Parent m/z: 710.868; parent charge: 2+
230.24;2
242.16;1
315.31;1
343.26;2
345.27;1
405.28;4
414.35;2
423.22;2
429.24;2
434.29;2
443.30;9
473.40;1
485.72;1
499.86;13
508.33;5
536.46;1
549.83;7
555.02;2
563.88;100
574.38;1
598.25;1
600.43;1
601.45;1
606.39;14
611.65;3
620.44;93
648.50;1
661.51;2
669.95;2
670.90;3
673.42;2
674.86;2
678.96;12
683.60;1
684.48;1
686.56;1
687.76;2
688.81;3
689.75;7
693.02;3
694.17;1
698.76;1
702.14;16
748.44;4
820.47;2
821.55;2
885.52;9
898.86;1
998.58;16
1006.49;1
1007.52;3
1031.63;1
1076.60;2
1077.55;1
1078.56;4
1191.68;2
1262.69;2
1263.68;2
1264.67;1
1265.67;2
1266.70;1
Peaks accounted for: 661.51 [b(5)] | 748.44 [b(6)] | 885.52 [b(7)] | 443.30 [b(7)++] | 998.58 [b(8)] | 499.86 [b(8)++] | 563.88 [b(9)++] | 620.44 [b(10)++] | 405.28 [y(3)-H2O] | 702.14 [prec-H2O++]
Best match: [+229.1629]-DGATSSHLQIY (prob. 0.99)
Chemical formula: C59[13C]4H98N15[15N]O21; Calculated mass: 1419.7197 Da; Protein: E3 ubiquitin-protein ligase RNFT1 (RNFT1, Q5M7Z0); Location: 425-435; Species: Homo sapiens

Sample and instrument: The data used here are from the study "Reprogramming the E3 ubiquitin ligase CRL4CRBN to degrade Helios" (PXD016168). Taxon: Homo sapiens. Conditions of this sample: run type: fraction series; strain: Jurkat; material: cells; health: T-cell acute lymphoblastic leukemia cell line; time: 4 hours; tmt channels: vehicle (DMSO) x3, ALV1 1 µM, ALV2 1 µM; fraction: 15. Enzymatic digestion was performed using trypsin. The measurements used Orbitrap Fusion Lumos as the mass spectrometer and CID for fragmentation. Low-resolution MS/MS; allow 0.5 m/z on fragment masses.